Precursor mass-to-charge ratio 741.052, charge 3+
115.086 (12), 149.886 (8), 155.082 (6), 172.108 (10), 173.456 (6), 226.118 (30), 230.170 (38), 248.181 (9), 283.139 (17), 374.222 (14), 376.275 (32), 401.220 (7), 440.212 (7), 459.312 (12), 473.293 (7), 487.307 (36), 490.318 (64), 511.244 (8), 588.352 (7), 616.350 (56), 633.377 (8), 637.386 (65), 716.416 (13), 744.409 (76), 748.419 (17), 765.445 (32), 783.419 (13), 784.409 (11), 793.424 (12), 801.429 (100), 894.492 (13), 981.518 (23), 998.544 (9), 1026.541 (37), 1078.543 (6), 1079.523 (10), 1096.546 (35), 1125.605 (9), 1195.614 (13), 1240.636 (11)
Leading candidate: [TMT6plex]-SGIEQGPQVDSEQFNK[TMT6plex]
Confidence: 0.99
Competing matches: none
PTMs: a TMT 6/10/11-plex tag on the N-terminus and a TMT 6/10/11-plex tag on K16 | Calculated monoisotopic mass: 2220.1428 Da | Bonds covered: 13 of 15 | Order taken from the database: S1-G2, P7-Q8
Peaks accounted for:
int GP: 155.082
int PQ: 226.118
whole tag: 230.170
int QGP: 283.139
b2: 374.222
y1: 376.275
int PQVD: 440.212
a3: 459.312
y2-17: 473.293
b3: 487.307
y2: 490.318
a4: 588.352
b4: 616.350
y3: 637.386
a5: 716.416
b5: 744.409
y4-17: 748.419
y4: 765.445
b6-18: 783.419
b6-17: 784.409
b6: 801.429
y5: 894.492
y6: 981.518
a8: 998.544
b8: 1026.541
y7-18: 1078.543
y7-17: 1079.523
y7: 1096.546
b9: 1125.605
y8: 1195.614
b10: 1240.636

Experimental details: The sample comes from Arabidopsis thaliana. Experimental condition: material: seedling. Digestion protease: trypsin. Data were collected with HCD fragmentation on Q Exactive.